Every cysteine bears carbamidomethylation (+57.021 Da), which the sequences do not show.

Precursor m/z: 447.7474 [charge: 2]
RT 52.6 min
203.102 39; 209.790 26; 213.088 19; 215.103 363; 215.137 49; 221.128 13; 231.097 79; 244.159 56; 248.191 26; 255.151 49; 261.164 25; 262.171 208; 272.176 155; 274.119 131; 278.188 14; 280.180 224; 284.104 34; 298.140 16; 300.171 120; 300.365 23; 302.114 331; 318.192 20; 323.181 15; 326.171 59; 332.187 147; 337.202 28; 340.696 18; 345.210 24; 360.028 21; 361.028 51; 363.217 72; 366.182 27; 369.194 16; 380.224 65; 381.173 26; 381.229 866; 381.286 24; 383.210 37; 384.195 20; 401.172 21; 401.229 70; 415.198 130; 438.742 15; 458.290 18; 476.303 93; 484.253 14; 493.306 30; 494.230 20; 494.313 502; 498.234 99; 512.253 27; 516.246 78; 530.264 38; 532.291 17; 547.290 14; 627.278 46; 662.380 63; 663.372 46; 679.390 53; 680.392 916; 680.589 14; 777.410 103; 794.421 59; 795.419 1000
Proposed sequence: VDWLTEK(+4.03) (0.99)
PTMs: a SILAC label on K7; Calculated mass: 893.4796 Da; Explained intensity: 83%; Backbone bonds with an ion: 5 of 6; Precursor neutral mass: 893.480 Da; Order not fixed by the main ion series: E6-K7
Labelled peaks:
280.180: y2
381.229: y3
494.313: y4
680.392: y5
340.696: y5++
795.419: y6
215.103: b2
262.171: y2-H2O
363.217: y3-H2O
476.303: y4-H2O
662.380: y5-H2O
663.372: y5-NH3
332.187: y5-NH3++
777.410: y6-H2O
438.742: parent-H2O++
203.102: internal-TE-CO
213.088: internal-TE-H2O
215.137: internal-LT
231.097: internal-TE
272.176: internal-WL-CO
274.119: internal-DW-CO
300.171: internal-WL
302.114: internal-DW
415.198: internal-DWL
516.246: internal-DWLT
530.264: internal-WLTE

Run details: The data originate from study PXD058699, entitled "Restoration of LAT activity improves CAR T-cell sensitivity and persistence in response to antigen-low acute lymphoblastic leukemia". Sample from Homo sapiens. Sample conditions: strain: Jurkat (CD22BBz CAR clone) co-incubated with NALM6; material: cells; time: 15 min co-incubation; extract: phosphopeptides (TiO2 and Fe-NTA enrichment); fraction: high pH fraction 6. Enzyme used for proteolysis: trypsin. Instrument used: Q Exactive HF-X. Fragmentation used: HCD.